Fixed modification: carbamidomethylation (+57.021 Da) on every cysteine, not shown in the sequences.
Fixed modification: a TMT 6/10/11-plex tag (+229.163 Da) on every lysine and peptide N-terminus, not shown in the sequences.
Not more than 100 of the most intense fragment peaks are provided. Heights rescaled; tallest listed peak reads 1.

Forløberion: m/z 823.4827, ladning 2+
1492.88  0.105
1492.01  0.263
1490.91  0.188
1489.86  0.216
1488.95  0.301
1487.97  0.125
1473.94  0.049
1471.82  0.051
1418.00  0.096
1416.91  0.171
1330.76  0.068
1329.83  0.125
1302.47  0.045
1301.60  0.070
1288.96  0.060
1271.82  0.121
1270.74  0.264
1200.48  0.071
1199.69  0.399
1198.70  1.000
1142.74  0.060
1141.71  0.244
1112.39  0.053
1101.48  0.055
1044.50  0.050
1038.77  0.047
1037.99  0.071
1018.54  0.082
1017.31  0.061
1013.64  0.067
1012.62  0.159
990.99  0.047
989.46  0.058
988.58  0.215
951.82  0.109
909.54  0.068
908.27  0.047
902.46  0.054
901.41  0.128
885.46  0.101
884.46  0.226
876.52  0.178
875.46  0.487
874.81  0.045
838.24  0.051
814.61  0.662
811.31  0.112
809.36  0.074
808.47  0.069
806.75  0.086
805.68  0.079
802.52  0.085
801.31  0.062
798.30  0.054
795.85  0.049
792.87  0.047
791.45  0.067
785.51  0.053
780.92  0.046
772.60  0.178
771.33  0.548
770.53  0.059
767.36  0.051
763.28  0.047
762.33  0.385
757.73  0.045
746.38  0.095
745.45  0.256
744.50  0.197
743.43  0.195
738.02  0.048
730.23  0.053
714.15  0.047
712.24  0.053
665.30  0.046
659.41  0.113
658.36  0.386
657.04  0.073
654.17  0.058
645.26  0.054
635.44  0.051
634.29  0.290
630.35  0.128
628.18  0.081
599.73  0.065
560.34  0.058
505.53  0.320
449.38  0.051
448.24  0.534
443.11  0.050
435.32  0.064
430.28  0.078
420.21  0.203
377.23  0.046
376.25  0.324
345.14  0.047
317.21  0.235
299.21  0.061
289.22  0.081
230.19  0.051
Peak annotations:
289.22: a(1)+
317.21: b(1)+
376.25: y(1)+
377.23: y(1)+ iso1
420.21: a(2)+
430.28: b(2)-H2O+
448.24: b(2)+
449.38: b(2)+ iso1
630.35: a(4)+
634.29: y(3)+
635.44: y(3)+ iso1
658.36: b(4)+
659.41: b(4)+ iso1
743.43: a(5)+
745.45: y(4)-NH3+
746.38: y(4)-NH3+ iso1
762.33: y(4)+
763.28: y(4)+ iso1
771.33: b(5)+
814.61: p-H2O++
875.46: y(5)+
876.52: y(5)+ iso1
884.46: b(6)+
885.46: b(6)+ iso1
988.58: y(6)+
989.46: y(6)+ iso1
1012.62: b(7)+
1013.64: b(7)+ iso1
1141.71: b(8)+
1142.74: b(8)+ iso1
1198.70: y(8)+
1199.69: y(8)+ iso1
1270.74: b(9)+
1271.82: b(9)+ iso1
1329.83: y(9)+
1330.76: y(9)+ iso1
Shortlist:
* SMPLILQEEK, probability 0.99
Modifications: only the fixed ones
Chemical formula: C68[13C]8H130N14[15N]2O21S
Explained intensity: 61%
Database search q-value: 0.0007
Measured neutral mass: 1644.951 Da
Residues whose order the peaks leave open: P3-L4

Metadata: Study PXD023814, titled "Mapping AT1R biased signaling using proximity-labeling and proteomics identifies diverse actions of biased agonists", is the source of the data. This sample is of Homo sapiens origin. Proteins were cut into peptides with trypsin. The spectra were recorded with CID fragmentation. Fragments were measured at unit resolution, so match them within 0.5 m/z.